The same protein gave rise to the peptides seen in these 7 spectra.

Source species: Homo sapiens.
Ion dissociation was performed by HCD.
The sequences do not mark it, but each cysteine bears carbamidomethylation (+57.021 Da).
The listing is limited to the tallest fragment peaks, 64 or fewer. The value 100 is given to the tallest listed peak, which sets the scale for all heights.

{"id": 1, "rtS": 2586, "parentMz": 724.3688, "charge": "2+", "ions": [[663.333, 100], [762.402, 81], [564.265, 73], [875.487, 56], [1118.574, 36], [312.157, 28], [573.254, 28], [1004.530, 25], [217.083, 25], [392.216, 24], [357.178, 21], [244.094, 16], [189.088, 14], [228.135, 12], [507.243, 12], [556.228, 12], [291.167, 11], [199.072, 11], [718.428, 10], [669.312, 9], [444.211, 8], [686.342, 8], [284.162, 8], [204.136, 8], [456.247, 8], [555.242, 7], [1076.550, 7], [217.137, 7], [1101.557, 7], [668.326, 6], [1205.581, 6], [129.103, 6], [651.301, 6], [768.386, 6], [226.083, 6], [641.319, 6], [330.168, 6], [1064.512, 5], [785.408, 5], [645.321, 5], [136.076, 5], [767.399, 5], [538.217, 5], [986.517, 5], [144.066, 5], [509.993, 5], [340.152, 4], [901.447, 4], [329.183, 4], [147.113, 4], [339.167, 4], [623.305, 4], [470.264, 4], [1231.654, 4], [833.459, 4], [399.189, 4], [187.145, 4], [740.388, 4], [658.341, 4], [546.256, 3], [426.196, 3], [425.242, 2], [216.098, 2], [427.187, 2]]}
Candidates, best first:
  DTLNELVVGDTSGK - 0.99
Interpreted peaks: {"147.113": "y1", "204.136": "y2", "291.167": "y3", "392.216": "y4", "507.243": "y5", "564.265": "y6", "663.333": "y7", "762.402": "y8", "875.487": "y9", "1004.530": "y10", "1118.574": "y11", "1231.654": "y12", "217.083": "b2", "330.168": "b3", "444.211": "b4", "573.254": "b5", "686.342": "b6", "785.408": "b7", "129.103": "y1-18", "546.256": "y6-18", "645.321": "y7-18", "986.517": "y10-18", "1101.557": "y11-17", "658.341": "y13-17^2+", "199.072": "b2-18", "312.157": "b3-18", "426.196": "b4-18", "427.187": "b4-17", "555.242": "b5-18", "556.228": "b5-17", "668.326": "b6-18", "669.312": "b6-17", "767.399": "b7-18", "768.386": "b7-17", "189.088": "a2", "216.098": "NE-28 internal", "226.083": "NE-18 internal", "228.135": "LN internal", "244.094": "NE internal", "329.183": "TLN internal", "339.167": "LNE-18 internal", "357.178": "LNE internal", "456.247": "NELV internal", "470.264": "LNEL internal"}

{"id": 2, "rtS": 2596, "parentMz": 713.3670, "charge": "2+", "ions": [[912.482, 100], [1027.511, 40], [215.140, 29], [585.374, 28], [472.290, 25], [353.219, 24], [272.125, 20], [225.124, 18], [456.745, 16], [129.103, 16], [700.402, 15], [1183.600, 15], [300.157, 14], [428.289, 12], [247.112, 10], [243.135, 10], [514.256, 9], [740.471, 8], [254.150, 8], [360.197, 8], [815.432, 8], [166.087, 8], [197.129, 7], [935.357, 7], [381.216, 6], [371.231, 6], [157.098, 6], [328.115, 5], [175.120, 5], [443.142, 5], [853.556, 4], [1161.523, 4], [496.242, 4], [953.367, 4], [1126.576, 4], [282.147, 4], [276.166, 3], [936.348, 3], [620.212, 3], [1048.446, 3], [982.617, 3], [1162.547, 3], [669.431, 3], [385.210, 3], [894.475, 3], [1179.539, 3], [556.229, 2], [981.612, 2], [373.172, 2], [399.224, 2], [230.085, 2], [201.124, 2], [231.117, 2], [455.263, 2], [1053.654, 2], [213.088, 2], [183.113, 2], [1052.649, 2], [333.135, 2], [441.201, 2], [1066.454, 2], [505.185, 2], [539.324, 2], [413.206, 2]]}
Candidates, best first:
  ELGVDPDDLPVTR - 0.99
Interpreted peaks: {"175.120": "y1", "276.166": "y2", "472.290": "y4", "585.374": "y5", "700.402": "y6", "815.432": "y7", "912.482": "y8", "456.745": "y8^2+", "1027.511": "y9", "1126.576": "y10", "1183.600": "y11", "243.135": "b2", "300.157": "b3", "399.224": "b4", "514.256": "b5", "455.263": "y4-17", "894.475": "y8-18", "225.124": "b2-18", "282.147": "b3-18", "381.216": "b4-18", "496.242": "b5-18", "215.140": "a2", "371.231": "a4", "129.103": "GV-28 internal", "157.098": "GV internal", "183.113": "VT-18 internal", "197.129": "PV internal", "201.124": "VT internal", "213.088": "DP internal", "272.125": "GVD internal", "328.115": "DPD internal", "385.210": "LGVD internal", "441.201": "PDDL internal", "443.142": "DPDD internal"}

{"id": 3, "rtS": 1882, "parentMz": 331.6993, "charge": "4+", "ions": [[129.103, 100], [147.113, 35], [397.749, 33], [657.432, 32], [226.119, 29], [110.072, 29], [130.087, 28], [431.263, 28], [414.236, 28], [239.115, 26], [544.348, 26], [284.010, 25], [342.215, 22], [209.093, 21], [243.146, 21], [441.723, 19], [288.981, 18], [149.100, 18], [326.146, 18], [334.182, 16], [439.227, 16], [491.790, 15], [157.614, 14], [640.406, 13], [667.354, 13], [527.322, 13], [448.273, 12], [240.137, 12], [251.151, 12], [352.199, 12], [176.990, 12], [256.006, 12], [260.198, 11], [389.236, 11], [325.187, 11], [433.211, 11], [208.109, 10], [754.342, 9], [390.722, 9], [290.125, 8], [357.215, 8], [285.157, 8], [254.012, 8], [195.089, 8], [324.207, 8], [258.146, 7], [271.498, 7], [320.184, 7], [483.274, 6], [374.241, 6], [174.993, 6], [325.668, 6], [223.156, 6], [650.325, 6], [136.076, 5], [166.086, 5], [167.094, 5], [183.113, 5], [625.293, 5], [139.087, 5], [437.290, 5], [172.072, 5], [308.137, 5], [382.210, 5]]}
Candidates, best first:
  KNVSTHLIGNIK - 0.99
Interpreted peaks: {"147.113": "y1", "260.198": "y2", "374.241": "y3", "431.263": "y4", "544.348": "y5", "657.432": "y6", "397.749": "y7^2+", "448.273": "y8^2+", "491.790": "y9^2+", "243.146": "b2", "342.215": "b3", "667.354": "b6", "334.182": "b6^2+", "390.722": "b7^2+", "129.103": "y1-18", "130.087": "y1-17", "357.215": "y3-17", "414.236": "y4-17", "527.322": "y5-17", "640.406": "y6-17", "389.236": "y7-17^2+", "483.274": "y9-17^2+", "226.119": "b2-17", "324.207": "b3-18", "325.187": "b3-17", "650.325": "b6-17", "325.668": "b6-17^2+", "382.210": "b7-17^2+", "172.072": "GN internal", "223.156": "HL-28 internal", "239.115": "TH internal", "251.151": "HL internal", "285.157": "IGN internal", "308.137": "STH-18 internal", "326.146": "STH internal", "352.199": "THL internal", "110.072": "H immonium"}

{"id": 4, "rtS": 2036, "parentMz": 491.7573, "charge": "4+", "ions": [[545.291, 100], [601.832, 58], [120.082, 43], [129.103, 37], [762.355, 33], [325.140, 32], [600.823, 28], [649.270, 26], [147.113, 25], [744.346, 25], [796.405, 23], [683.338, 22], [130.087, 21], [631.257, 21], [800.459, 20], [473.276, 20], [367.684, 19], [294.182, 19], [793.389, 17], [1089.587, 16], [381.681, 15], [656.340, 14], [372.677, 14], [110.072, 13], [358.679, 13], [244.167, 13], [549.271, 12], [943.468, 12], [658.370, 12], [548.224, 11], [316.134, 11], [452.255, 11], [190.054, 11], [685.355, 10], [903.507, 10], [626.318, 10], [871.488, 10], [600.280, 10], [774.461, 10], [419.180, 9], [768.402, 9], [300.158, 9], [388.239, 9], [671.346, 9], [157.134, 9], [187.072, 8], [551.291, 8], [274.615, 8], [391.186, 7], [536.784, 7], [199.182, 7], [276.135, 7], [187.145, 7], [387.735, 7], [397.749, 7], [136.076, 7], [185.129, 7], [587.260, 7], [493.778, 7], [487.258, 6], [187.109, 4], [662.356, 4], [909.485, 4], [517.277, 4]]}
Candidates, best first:
  SGHHETLIGEEQRPVFK - 0.99
Interpreted peaks: {"147.113": "y1", "294.182": "y2", "774.461": "y6", "387.735": "y6^2+", "903.507": "y7", "452.255": "y7^2+", "545.291": "y9^2+", "601.832": "y10^2+", "658.370": "y11^2+", "419.180": "b4", "548.224": "b5", "274.615": "b5^2+", "649.270": "b6", "325.140": "b6^2+", "762.355": "b7", "381.681": "b7^2+", "129.103": "y1-18", "130.087": "y1-17", "473.276": "y4-17", "631.257": "b6-18", "316.134": "b6-18^2+", "744.346": "b7-18", "372.677": "b7-18^2+", "391.186": "a4", "487.258": "parent-18^4+", "187.072": "GE internal", "300.158": "IGE internal", "110.072": "H immonium", "120.082": "F immonium"}

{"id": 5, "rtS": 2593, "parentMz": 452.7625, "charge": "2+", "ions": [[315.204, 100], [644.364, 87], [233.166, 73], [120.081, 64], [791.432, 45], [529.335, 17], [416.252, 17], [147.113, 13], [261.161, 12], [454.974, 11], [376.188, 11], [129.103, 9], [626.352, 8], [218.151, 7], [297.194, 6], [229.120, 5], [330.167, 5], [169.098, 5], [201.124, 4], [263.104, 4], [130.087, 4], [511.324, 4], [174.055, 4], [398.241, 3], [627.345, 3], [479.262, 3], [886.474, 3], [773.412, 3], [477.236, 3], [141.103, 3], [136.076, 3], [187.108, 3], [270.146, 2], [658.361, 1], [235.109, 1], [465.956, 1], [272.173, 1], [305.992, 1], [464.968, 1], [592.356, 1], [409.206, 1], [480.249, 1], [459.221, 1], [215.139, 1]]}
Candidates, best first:
  LFDLTPAK - 0.99
Interpreted peaks: {"147.113": "y1", "218.151": "y2", "315.204": "y3", "416.252": "y4", "529.335": "y5", "644.364": "y6", "791.432": "y7", "261.161": "b2", "376.188": "b3", "129.103": "y1-18", "130.087": "y1-17", "201.124": "y2-17", "297.194": "y3-18", "398.241": "y4-18", "511.324": "y5-18", "626.352": "y6-18", "233.166": "a2", "141.103": "PA-28 internal", "169.098": "PA internal", "215.139": "LT internal", "229.120": "DL internal", "235.109": "FD-28 internal", "263.104": "FD internal", "270.146": "TPA internal", "330.167": "DLT internal", "477.236": "FDLT internal", "120.081": "F immonium"}

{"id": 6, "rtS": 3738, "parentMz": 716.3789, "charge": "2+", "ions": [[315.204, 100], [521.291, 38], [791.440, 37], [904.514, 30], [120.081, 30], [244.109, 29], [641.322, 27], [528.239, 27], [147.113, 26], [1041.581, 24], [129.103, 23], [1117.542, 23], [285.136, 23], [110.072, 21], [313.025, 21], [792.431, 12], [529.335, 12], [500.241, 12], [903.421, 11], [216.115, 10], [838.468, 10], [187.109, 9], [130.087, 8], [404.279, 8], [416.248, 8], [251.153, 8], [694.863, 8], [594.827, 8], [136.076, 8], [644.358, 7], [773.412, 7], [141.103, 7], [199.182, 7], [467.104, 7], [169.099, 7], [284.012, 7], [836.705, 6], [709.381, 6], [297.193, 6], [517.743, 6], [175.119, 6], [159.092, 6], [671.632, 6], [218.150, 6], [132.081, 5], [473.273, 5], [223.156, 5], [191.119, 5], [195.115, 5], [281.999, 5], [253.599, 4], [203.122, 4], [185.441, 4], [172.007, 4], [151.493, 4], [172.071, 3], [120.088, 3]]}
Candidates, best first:
  GWFHLFDLTPAK - 0.99
Interpreted peaks: {"147.113": "y1", "218.150": "y2", "315.204": "y3", "416.248": "y4", "529.335": "y5", "644.358": "y6", "791.440": "y7", "904.514": "y8", "1041.581": "y9", "521.291": "y9^2+", "594.827": "y10^2+", "244.109": "b2", "528.239": "b4", "641.322": "b5", "903.421": "b7", "1117.542": "b9", "129.103": "y1-18", "130.087": "y1-17", "297.193": "y3-18", "773.412": "y7-18", "216.115": "a2", "500.241": "a4", "141.103": "PA-28 internal", "169.099": "PA internal", "223.156": "HL-28 internal", "251.153": "HL internal", "285.136": "FH internal", "110.072": "H immonium", "120.081": "F immonium", "159.092": "W immonium"}

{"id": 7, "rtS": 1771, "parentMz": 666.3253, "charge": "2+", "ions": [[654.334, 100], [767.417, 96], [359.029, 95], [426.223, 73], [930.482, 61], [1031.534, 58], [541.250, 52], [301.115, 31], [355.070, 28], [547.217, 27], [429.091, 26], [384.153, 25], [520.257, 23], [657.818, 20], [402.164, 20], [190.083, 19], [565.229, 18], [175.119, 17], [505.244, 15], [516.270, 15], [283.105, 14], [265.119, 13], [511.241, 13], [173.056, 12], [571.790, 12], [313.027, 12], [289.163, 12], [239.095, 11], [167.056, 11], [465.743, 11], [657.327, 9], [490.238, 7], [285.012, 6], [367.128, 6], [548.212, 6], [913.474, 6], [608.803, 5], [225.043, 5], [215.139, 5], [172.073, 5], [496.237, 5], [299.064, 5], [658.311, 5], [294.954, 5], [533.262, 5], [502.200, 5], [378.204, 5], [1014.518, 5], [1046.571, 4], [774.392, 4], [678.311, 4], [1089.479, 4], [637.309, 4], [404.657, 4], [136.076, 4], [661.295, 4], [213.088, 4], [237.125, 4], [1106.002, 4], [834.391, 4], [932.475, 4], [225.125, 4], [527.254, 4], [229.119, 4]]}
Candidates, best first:
  DGQTYIIDHNR - 0.99
Interpreted peaks: {"175.119": "y1", "289.163": "y2", "426.223": "y3", "541.250": "y4", "654.334": "y5", "767.417": "y6", "930.482": "y7", "465.743": "y7^2+", "1031.534": "y8", "516.270": "y8^2+", "608.803": "y10^2+", "173.056": "b2", "301.115": "b3", "402.164": "b4", "565.229": "b5", "678.311": "b6", "637.309": "y5-17", "571.790": "y9-17^2+", "283.105": "b3-18", "384.153": "b4-18", "547.217": "b5-18", "229.119": "ID internal", "237.125": "TY-28 internal", "265.119": "TY internal", "378.204": "TYI internal", "136.076": "Y immonium"}

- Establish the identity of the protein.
  KICSTOR complex protein ITFG2 (ITFG2, Q969R8).

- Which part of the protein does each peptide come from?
  DTLNELVVGDTSGK (31-44), GWFHLFDLTPAK (88-99), LFDLTPAK (92-99), SGHHETLIGEEQRPVFK (104-120), KNVSTHLIGNIK (252-263), DGQTYIIDHNR (329-339), ELGVDPDDLPVTR (410-422).

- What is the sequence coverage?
  They account for 79 of the protein's 447 residues (18%).